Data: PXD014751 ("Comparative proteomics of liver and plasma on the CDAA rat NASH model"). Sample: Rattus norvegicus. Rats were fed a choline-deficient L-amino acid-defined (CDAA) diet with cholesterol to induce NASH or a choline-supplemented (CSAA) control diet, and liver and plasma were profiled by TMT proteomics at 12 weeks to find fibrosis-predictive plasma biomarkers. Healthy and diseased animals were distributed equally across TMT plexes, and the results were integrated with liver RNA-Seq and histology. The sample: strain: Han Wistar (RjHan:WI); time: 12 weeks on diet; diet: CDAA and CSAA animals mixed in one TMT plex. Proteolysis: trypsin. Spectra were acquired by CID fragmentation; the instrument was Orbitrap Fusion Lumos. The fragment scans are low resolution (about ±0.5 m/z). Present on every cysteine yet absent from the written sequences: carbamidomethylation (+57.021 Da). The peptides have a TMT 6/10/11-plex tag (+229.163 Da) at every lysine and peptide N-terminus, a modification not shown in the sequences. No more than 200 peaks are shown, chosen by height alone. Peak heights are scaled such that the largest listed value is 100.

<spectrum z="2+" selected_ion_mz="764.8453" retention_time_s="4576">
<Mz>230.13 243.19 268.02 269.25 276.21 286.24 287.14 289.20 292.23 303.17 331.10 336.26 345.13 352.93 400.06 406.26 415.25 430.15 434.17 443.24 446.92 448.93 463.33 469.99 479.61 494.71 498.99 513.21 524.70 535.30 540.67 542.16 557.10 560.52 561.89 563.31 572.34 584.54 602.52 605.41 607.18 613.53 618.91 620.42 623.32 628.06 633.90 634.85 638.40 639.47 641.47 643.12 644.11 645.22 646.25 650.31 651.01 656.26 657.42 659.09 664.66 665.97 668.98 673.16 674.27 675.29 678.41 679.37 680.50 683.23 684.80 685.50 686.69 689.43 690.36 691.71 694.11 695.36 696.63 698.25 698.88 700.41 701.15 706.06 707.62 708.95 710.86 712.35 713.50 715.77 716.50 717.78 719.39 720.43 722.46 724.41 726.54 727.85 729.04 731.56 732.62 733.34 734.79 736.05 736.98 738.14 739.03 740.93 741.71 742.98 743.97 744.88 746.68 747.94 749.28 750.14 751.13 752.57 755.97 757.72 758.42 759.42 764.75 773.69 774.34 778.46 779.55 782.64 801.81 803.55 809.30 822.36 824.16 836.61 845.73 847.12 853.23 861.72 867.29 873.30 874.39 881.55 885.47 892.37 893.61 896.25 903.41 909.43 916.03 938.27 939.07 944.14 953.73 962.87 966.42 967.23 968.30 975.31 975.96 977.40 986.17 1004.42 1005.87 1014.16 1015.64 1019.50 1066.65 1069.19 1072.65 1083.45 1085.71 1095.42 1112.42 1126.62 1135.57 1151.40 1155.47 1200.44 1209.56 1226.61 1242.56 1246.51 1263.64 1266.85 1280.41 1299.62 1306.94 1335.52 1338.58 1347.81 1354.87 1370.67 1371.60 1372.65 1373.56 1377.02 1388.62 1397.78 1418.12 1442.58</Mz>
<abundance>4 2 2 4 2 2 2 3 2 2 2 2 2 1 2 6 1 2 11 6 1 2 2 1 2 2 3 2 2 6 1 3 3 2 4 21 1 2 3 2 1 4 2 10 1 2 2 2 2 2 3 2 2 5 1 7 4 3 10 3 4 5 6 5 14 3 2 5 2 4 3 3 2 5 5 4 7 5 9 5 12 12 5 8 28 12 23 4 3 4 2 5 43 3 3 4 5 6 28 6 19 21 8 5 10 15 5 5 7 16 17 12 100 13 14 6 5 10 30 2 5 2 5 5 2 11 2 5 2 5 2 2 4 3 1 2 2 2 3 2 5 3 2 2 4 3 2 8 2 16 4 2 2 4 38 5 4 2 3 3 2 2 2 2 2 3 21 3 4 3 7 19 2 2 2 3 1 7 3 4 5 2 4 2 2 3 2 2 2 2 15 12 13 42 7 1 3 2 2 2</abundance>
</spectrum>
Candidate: GFEGSACQCQR
Confidence: 99%
Modifications: only the fixed ones
Monoisotopic mass: 1527.6761 Da
Precursor mass error: -0.1 ppm
Intensity explained: 22%
Organism: Rattus norvegicus
Measured neutral mass: 1527.676 Da
Peptide ends: one end was not made by the enzyme
Stretches of unproven order: Q10-R11
Fragment matches: 406.26 a2 | 434.17 b2 | 535.30 a3 | 563.31 b3 | 620.42 b4 | 689.43 b5-H2O | 707.62 b5 | 733.34 y5-H2O | 755.97 precursor-H2O^2 | 778.46 b6 | 779.55 b6+i | 822.36 y6 | 909.43 y7 | 938.27 b7 | 966.42 y8 | 967.23 y8+i | 1066.65 b8 | 1095.42 y9 | 1209.56 b9-NH3 | 1226.61 b9 | 1242.56 y10